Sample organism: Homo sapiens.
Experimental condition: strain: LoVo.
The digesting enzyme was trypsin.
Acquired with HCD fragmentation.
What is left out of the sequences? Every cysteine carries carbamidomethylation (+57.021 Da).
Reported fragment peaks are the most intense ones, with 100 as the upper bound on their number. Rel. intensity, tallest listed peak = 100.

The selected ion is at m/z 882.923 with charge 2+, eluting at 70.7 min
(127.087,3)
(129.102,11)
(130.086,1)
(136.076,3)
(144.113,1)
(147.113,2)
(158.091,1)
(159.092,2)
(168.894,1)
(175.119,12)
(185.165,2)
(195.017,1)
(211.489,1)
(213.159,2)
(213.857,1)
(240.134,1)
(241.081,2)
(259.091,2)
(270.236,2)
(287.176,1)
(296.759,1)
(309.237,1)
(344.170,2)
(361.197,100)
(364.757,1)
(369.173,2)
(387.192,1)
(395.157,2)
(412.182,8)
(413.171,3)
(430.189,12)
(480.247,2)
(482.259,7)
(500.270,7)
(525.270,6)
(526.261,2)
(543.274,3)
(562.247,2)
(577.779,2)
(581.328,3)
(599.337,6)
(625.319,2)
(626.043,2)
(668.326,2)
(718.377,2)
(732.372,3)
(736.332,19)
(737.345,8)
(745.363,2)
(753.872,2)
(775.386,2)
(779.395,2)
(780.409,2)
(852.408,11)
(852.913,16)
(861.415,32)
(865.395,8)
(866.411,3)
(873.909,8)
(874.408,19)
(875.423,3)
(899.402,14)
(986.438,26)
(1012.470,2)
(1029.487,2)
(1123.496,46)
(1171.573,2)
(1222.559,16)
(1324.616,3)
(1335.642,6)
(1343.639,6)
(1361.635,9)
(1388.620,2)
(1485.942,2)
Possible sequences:
1. (carb)-EEKLVHSYPYDWR | fairly high
2. EEK(carb)LVHSYPYDWR | very low
Modified residues: carbamylation on the N-terminus | Molecular formula: C81H113N21O24 | Bonds covered: 9 of 12 | Protein's organism: Homo sapiens | Residues whose order the peaks leave open: E1-E2, P9-D11
Marked peaks, assuming the first: 175.12 (y1), 361.20 (y2), 736.33 (y5), 899.40 (y6), 986.44 (y7), 1123.50 (y8), 562.25 (y8(2+)), 1222.56 (y9), 1335.64 (y10), 668.33 (y10(2+)), 732.37 (y11(2+)), 430.19 (b3), 543.27 (b4), 779.40 (b6), 1029.49 (b8), 158.09 (y1-17), 344.17 (y2-17), 412.18 (b3-18), 413.17 (b3-17), 525.27 (b4-18), 625.32 (b5-17), 1012.47 (b8-17), 873.91 (precursor-18(2+)), 874.41 (precursor-17(2+)), 185.17 (internal LV-28), 213.16 (internal LV), 136.08 (imm Y), 159.09 (imm W)